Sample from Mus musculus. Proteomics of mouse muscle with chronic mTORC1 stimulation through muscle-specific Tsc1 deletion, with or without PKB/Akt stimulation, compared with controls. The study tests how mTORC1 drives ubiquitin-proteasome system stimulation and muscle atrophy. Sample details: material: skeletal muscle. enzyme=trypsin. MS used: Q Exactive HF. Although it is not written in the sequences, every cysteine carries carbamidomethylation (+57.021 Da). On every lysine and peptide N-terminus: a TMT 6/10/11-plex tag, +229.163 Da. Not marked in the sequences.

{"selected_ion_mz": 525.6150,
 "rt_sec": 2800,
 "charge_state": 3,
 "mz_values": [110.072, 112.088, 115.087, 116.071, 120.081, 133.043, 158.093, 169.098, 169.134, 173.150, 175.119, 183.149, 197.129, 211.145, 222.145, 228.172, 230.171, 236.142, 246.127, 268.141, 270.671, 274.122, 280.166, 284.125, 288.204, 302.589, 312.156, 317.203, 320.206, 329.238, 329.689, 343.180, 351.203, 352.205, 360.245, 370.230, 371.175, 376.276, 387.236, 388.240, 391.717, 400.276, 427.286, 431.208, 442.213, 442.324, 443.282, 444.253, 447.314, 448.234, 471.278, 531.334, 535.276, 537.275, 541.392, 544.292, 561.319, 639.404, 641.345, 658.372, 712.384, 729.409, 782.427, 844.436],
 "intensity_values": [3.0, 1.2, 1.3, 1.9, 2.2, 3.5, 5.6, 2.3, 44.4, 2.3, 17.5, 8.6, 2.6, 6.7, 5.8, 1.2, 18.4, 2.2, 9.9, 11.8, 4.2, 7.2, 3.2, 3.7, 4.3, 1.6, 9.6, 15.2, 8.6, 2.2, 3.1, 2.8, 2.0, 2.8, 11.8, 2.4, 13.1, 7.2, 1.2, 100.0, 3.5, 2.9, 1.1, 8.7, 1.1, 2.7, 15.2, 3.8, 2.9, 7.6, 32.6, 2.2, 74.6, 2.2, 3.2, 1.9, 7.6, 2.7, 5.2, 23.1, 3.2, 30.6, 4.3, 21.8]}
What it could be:
1) SAM(+15.99)PVDAPLCLR [99%]
Chemical formula: C64[13C]4H116N17[15N]O20S2
Theoretical neutral mass: 1573.8159 Da
Explained intensity: 82%
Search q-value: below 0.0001
Stretches of unproven order: P4-V5
Fragment matches: immonium R-17 at 112.09 | immonium C(cam) at 133.04 | y1-17 at 158.09 | int AP at 169.10 | int PV-28 at 169.13 | y1 at 175.12 | int PL-28 at 183.15 | int PV at 197.13 | int PL at 211.15 | intact tag at 230.17 | int LC-28 at 246.13 | int LC at 274.12 | int DAP at 284.13 | y2 at 288.20 | int PVD at 312.16 | b1 at 317.20 | y5(2+) at 329.69 | a2 at 360.25 | b2-18 at 370.23 | int PLC at 371.18 | b2 at 388.24 | y3-17 at 431.21 | int APLC at 442.21 | y3 at 448.23 | b3-64 at 471.28 | b3 at 535.28 | y4-17 at 544.29 | y4 at 561.32 | y5-17 at 641.35 | y5 at 658.37 | y6-17 at 712.38 | y6 at 729.41 | b6-64 at 782.43 | y7 at 844.44